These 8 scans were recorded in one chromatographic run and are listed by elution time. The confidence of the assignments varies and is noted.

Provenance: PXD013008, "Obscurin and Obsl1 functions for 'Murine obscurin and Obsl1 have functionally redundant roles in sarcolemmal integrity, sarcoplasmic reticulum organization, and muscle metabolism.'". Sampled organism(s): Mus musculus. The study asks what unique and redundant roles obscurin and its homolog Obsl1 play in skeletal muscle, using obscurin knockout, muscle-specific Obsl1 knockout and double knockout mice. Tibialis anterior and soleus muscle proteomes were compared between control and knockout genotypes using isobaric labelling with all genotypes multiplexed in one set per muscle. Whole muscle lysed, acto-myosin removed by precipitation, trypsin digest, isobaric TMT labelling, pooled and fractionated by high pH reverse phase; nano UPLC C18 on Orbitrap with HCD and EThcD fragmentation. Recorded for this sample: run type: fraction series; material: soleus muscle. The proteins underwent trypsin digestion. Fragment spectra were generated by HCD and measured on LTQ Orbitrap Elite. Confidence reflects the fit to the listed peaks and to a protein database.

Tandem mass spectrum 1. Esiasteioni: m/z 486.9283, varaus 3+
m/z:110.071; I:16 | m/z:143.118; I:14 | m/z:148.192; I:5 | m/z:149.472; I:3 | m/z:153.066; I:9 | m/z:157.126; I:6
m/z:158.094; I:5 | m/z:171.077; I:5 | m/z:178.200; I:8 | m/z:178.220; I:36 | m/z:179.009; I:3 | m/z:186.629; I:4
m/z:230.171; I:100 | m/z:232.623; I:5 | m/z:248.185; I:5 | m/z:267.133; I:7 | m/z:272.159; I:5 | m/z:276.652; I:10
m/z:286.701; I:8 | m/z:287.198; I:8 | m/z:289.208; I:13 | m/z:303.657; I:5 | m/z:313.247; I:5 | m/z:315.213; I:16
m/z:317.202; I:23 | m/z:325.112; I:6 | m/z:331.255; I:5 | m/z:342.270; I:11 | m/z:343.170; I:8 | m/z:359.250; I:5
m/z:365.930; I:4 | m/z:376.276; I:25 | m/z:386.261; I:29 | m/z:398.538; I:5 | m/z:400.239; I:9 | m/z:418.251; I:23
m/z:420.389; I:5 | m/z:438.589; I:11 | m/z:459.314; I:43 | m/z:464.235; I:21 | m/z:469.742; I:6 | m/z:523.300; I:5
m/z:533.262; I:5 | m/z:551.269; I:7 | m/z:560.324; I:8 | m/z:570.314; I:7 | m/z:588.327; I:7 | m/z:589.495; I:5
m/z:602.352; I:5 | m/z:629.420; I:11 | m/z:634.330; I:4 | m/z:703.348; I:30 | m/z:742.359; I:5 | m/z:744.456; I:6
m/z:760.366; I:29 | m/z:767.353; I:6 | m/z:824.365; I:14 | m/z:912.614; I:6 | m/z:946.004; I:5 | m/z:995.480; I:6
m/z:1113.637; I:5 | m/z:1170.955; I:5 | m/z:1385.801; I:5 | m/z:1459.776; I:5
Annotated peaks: 376.276: y1 +K[TMT6plex] | 317.202: b1 +[TMT6plex]-S | 464.235: b2 +M[Oxidation] | 551.269: b3 +S | 767.353: b5 +TD | 359.250: y1-NH3 | 400.239: b2-CH4SO | 533.262: b3-H2O | 703.348: b5-CH4SO | 289.208: a1 | 230.171: tag ion
Proposed peptide: [TMT6plex]-SM[Oxidation]STDALMK[TMT6plex] isolated at M+1
Confidence in the match: less likely, 35%
Alternative assignments: none close

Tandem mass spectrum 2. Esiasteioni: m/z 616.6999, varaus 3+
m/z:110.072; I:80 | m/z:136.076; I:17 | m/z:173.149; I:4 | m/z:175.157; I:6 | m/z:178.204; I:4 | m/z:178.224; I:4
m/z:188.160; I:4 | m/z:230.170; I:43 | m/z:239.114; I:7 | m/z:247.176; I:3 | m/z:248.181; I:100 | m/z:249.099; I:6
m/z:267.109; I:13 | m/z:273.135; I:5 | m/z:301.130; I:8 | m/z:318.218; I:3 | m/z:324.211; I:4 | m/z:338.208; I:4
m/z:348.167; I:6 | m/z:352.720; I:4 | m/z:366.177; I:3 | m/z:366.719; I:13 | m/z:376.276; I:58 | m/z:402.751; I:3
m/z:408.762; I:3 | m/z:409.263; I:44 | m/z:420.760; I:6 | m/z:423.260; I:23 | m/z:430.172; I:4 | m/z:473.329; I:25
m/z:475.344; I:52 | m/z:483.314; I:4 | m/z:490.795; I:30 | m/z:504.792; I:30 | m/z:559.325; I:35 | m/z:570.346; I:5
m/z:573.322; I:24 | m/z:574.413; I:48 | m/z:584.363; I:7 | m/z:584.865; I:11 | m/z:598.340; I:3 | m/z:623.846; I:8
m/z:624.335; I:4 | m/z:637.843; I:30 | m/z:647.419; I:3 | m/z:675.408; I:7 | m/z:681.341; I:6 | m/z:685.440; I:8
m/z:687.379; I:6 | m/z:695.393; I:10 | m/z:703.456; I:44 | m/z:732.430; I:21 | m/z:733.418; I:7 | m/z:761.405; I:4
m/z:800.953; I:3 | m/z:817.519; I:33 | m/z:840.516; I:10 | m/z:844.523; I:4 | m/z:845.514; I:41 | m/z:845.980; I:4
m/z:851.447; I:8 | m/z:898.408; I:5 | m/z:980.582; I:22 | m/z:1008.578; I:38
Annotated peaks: 376.276: y1 +K[TMT6plex] | 475.344: y2 +V | 574.413: y3 +V | 703.456: y4 +E | 840.516: y5 +H | 420.760: y5^2 | 685.440: y4-H2O | 348.167: internal-HEV-H2O | 366.177: internal-HEV | 430.172: internal-YHE | 110.072: H immonium | 136.076: Y immonium | 230.170: tag ion
Proposed peptide: [TMT6plex]-ARSEGLYHEVVK[TMT6plex] isolated at M+2
Confidence in the match: highly likely, 90%
Alternative assignments: none close

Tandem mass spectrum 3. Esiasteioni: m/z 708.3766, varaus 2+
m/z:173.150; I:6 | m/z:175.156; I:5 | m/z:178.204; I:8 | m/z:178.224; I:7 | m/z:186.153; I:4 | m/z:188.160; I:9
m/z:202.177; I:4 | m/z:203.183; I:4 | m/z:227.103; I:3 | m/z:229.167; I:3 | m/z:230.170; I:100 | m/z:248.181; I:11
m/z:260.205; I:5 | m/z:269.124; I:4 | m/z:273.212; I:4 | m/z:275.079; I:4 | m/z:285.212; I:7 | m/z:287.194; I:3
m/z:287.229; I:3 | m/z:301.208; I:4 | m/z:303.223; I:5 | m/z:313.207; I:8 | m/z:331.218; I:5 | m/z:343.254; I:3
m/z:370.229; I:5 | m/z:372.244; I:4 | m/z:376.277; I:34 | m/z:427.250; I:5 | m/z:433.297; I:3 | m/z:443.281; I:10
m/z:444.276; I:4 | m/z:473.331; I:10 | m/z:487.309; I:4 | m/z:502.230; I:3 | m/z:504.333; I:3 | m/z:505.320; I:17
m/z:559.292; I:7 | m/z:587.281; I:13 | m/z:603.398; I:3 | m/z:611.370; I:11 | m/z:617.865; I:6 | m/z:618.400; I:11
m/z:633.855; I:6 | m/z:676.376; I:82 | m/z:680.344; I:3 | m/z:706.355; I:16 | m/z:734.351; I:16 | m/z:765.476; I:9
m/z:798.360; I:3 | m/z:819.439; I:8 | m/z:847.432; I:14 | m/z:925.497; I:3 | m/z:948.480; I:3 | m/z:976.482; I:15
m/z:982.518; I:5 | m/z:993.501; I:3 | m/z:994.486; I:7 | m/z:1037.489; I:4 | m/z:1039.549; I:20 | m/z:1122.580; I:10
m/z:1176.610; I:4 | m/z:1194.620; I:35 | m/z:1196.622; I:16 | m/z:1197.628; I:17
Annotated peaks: 376.277: y1 +K[TMT6plex] | 505.320: y2 +E | 618.400: y3 +L | 765.476: y4 +F | 925.497: y5 +C[Carbamidomethyl] | 982.518: y6 +G | 1039.549: y7 +G | 798.360: b5 | 487.309: y2-H2O | 370.229: b2-CH4SO | 427.250: b3-CH4SO | 587.281: b4-CH4SO | 734.351: b5-CH4SO | 847.432: b6-CH4SO | 976.482: b7-CH4SO | 676.376: p-CH4SO^2 | 230.170: tag ion
Proposed peptide: [TMT6plex]-M[Oxidation]GGC[Carbamidomethyl]FLEK[TMT6plex]
Confidence in the match: almost certain, 99%
Alternative assignments: none close

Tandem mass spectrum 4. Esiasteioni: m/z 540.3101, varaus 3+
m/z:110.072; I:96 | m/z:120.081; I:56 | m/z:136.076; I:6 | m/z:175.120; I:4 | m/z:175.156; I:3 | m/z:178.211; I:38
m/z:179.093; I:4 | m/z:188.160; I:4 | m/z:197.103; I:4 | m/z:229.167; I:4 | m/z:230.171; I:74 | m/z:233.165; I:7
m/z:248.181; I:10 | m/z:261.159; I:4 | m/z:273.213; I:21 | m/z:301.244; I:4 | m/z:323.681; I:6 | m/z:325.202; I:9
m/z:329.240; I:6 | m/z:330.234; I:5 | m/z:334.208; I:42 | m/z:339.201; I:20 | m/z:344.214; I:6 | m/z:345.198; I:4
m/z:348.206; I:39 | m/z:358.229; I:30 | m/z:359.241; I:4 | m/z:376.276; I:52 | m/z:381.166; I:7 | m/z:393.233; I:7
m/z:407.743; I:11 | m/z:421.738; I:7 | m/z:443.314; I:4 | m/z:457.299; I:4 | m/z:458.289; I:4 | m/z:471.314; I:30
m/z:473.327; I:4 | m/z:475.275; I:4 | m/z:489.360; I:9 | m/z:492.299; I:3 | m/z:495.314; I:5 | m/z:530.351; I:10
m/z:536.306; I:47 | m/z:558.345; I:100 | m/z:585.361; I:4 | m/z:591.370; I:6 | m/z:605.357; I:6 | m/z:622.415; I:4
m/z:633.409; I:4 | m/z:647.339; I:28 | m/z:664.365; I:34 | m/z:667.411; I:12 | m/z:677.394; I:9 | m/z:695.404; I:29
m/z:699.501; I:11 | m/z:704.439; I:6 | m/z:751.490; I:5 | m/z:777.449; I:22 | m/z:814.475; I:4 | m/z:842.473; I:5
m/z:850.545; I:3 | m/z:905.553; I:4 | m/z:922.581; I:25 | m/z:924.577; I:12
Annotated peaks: 376.276: y1 +K[TMT6plex] | 536.306: y2 +C[Carbamidomethyl] | 664.365: y3 +Q | 777.449: y4 +L | 358.229: b1 +[TMT6plex]-Q | 471.314: b2 +L | 558.345: b3 +S | 695.404: b4 +H | 348.206: b4^2 | 842.473: b5 +F | 421.738: b5^2 | 647.339: y3-NH3 | 677.394: b4-H2O | 339.201: b4-H2O^2 | 330.234: a1 | 443.314: a2 | 530.351: a3 | 667.411: a4 | 814.475: a5 | 233.165: internal-FL-CO | 261.159: internal-FL | 110.072: H immonium | 120.081: F immonium | 230.171: tag ion
Proposed peptide: [TMT6plex]-QLSHFLQC[Carbamidomethyl]K[TMT6plex]
Confidence in the match: almost certain, 99%
Alternative assignments: none close

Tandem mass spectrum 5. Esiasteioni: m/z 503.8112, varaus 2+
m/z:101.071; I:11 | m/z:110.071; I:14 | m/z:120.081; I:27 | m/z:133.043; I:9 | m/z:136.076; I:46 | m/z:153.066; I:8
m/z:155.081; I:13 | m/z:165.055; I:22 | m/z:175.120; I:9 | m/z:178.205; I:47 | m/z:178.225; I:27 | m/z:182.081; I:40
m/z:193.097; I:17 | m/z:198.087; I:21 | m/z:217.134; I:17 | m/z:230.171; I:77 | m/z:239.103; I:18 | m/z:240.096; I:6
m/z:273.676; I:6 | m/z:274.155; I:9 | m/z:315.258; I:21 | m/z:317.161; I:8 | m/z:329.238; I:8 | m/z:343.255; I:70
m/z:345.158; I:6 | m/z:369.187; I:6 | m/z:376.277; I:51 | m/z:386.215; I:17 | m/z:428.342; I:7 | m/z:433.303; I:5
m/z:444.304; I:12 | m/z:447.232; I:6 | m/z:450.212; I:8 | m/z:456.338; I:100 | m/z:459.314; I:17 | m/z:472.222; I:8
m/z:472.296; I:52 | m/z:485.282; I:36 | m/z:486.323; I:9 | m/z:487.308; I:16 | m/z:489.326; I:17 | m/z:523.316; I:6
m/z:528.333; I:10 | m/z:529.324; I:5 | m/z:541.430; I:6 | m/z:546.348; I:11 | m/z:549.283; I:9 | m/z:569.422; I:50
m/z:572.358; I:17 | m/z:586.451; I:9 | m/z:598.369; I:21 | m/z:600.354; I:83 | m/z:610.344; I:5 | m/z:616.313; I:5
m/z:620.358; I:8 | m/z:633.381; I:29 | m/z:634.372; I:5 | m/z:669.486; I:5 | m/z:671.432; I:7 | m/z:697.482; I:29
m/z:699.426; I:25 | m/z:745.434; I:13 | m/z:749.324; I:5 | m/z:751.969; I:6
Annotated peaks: 182.081: y1 +Y | 239.103: y2 +G | 343.255: b1 +[TMT6plex]-L | 456.338: b2 +L | 569.422: b3 +I | 697.482: b4 +Q | 315.258: a1 | 428.342: a2 | 541.430: a3 | 669.486: a4 | 101.071: Q immonium | 136.076: Y immonium | 230.171: tag ion
Proposed peptide: [TMT6plex]-LLIQAGY
Confidence in the match: about even, 50%
Alternative assignments: [TMT6plex]-LLLQAGY (about even, 50%)
I/L variants: identical fragment masses.

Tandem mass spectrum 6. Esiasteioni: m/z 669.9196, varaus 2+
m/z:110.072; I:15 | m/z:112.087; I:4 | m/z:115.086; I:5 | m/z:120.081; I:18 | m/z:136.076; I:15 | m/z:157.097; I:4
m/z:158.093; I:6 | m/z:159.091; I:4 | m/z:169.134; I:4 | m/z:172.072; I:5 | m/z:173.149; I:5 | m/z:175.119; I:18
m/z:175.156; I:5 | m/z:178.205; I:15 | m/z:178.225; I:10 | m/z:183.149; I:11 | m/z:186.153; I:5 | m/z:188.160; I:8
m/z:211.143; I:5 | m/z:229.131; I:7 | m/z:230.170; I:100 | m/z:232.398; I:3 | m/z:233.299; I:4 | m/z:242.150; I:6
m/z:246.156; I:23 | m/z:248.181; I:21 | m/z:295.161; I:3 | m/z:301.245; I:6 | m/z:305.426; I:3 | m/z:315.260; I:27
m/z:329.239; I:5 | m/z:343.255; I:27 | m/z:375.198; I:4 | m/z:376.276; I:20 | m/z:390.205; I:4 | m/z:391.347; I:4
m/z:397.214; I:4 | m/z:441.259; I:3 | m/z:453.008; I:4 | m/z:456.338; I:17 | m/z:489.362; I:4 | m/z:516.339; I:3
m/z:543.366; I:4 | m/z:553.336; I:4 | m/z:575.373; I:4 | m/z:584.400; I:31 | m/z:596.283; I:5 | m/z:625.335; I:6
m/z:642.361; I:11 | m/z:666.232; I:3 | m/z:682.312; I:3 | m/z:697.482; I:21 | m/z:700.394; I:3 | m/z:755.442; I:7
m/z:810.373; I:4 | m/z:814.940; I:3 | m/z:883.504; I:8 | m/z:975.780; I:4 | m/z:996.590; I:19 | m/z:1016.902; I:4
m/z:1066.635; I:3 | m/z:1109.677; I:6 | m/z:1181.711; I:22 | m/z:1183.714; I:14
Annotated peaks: 175.119: y1 +R | 246.156: y2 +A | 375.198: y3 +E | 642.361: y6 +PIG | 755.442: y7 +L | 883.504: y8 +Q | 996.590: y9 +L | 343.255: b1 +[TMT6plex]-I | 456.338: b2 +L | 584.400: b3 +Q | 697.482: b4 +L | 158.093: y1-NH3 | 229.131: y2-NH3 | 625.335: y6-NH3 | 315.260: a1 | 112.087: R-NH3 immonium | 230.170: tag ion
Proposed peptide: [TMT6plex]-ILQLPIGEAR
Confidence in the match: almost certain, 99%
Alternative assignments: none close

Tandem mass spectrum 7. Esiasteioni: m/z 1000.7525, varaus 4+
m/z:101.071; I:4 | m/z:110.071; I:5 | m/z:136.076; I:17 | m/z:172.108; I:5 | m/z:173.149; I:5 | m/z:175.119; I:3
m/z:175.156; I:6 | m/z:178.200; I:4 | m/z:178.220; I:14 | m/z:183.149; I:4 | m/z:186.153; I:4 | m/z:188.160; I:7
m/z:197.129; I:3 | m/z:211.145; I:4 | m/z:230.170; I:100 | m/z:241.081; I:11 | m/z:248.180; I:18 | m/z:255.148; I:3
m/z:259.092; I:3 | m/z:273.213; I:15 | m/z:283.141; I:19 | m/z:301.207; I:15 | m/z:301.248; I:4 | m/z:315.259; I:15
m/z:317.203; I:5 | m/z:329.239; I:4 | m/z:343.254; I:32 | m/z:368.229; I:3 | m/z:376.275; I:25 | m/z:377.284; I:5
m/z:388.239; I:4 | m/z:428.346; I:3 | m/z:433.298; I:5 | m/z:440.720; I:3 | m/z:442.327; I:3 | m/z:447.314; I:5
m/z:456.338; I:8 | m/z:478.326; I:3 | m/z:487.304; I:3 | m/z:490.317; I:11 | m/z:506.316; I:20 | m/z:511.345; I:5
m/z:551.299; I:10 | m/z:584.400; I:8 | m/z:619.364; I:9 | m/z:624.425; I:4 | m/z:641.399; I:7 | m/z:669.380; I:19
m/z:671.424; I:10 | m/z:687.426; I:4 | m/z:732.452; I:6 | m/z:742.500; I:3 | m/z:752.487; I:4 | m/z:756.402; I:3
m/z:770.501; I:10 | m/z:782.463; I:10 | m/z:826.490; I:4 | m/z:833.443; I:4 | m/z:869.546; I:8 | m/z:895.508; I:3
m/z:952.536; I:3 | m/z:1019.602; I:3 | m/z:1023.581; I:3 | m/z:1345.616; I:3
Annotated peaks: 376.275: y1 +K[TMT6plex] | 433.298: y2 +G | 490.317: y3 +G | 619.364: y4 +E | 732.452: y5 +L | 895.508: y6 +Y | 952.536: y7 +G | 1023.581: y8 +A | 301.207: b1 +[TMT6plex]-A | 511.345: b3 +PI | 624.425: b4 +L | 826.490: b6 +SD | 273.213: a1 | 283.141: internal-PGQ | 101.071: Q immonium | 136.076: Y immonium | 230.170: tag ion
Proposed peptide: [TMT6plex]-APILSDSSC[Carbamidomethyl]K[TMT6plex]SAYPGQITSN[Deamidated]MFC[Carbamidomethyl]AGYLEGGK[TMT6plex] isolated at M+2
Confidence in the match: more likely than not, 65%
Alternative assignments: [TMT6plex]-APILSDSSC[Carbamidomethyl]K[TMT6plex]SAYPGQ[Deamidated]ITSNMFC[Carbamidomethyl]AGYLEGGK[TMT6plex] isolated at M+2 (less likely, 15%); [TMT6plex]-APILSDSSC[Carbamidomethyl]K[TMT6plex]SAYPGQITSNMFC[Carbamidomethyl]AGYLEGGK[TMT6plex] isolated at M+3 (less likely, 10%)
The extra dalton could be deamidation or an isotope peak.

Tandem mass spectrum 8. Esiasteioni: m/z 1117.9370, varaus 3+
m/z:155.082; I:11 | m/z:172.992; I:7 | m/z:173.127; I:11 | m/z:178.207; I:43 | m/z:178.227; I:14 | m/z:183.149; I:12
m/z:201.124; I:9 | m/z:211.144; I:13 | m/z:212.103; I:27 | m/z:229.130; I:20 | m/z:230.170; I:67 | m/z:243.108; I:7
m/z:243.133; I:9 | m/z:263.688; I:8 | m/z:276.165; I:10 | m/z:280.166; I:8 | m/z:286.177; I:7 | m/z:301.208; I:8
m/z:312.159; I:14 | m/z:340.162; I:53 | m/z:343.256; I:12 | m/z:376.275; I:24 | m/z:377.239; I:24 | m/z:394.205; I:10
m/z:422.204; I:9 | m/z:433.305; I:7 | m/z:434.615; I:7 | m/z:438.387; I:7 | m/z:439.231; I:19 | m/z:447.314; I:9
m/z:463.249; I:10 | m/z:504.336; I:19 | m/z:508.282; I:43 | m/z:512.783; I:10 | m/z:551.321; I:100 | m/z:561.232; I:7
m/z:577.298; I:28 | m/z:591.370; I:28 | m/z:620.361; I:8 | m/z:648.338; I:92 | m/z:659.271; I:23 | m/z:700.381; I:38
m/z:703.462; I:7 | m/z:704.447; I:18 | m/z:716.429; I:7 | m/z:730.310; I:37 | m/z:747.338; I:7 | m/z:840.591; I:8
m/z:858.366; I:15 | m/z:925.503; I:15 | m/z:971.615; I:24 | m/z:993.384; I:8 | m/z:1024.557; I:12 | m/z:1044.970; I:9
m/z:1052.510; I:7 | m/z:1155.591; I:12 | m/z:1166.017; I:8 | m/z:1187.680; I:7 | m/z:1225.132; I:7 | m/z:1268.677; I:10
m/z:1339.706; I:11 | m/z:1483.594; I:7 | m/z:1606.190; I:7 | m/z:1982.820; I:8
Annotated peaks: 376.275: y1 +K[TMT6plex] | 447.314: y2 +A | 504.336: y3 +G | 591.370: y4 +S | 704.447: y5 +L | 971.615: y8 +PGI | 1187.680: y10 +DT | 377.239: b1 +[TMT6plex]-F | 508.282: b2 +M | 659.271: b3 +C[Trioxidation] | 730.310: b4 +A | 858.366: b5 +Q | 340.162: internal-PNQ | 439.231: internal-PNQV | 230.170: tag ion
Proposed peptide: [TMT6plex]-FMC[Trioxidation]AQLPNQVLESISIIDTPGILSGAK[TMT6plex]
Confidence in the match: about even, 40%
Alternative assignments: none close